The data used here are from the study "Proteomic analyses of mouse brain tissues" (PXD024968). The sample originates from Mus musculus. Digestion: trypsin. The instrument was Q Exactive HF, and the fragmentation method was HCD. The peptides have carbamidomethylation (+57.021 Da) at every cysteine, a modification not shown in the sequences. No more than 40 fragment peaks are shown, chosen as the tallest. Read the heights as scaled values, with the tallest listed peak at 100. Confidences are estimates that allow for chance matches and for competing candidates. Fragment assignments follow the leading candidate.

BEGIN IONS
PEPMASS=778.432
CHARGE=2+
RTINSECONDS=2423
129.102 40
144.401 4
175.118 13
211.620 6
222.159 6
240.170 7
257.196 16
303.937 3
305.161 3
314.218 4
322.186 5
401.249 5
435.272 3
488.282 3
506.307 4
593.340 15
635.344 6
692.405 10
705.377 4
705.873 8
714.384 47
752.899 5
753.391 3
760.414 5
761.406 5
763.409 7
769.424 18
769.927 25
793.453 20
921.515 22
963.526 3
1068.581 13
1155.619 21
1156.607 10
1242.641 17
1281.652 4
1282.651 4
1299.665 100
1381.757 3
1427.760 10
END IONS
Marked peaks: 175.12 = y1; 322.19 = y2; 435.27 = y3; 506.31 = y4; 593.34 = y5; 692.41 = y6; 793.45 = y7; 921.52 = y8; 1068.58 = y9; 1155.62 = y10; 1242.64 = y11; 1299.67 = y12; 1427.76 = y13; 714.38 = y13++; 257.20 = b2; 314.22 = b3; 401.25 = b4; 488.28 = b5; 635.34 = b6; 763.41 = b7; 963.53 = b9; 1381.76 = b13; 305.16 = y2-NH3; 1281.65 = y12-H2O; 1282.65 = y12-NH3; 705.38 = y13-H2O++; 705.87 = y13-NH3++; 240.17 = b2-NH3; 769.42 = parent-H2O++; 769.93 = parent-NH3++
Match: KKGSSFQTVSALFR
ID confidence: very strong
Elemental formula: C70H114N20O20 | Monoisotopic mass: 1554.8518 Da | Intensity explained: 83% | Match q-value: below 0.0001 | Residues the ladder does not order: none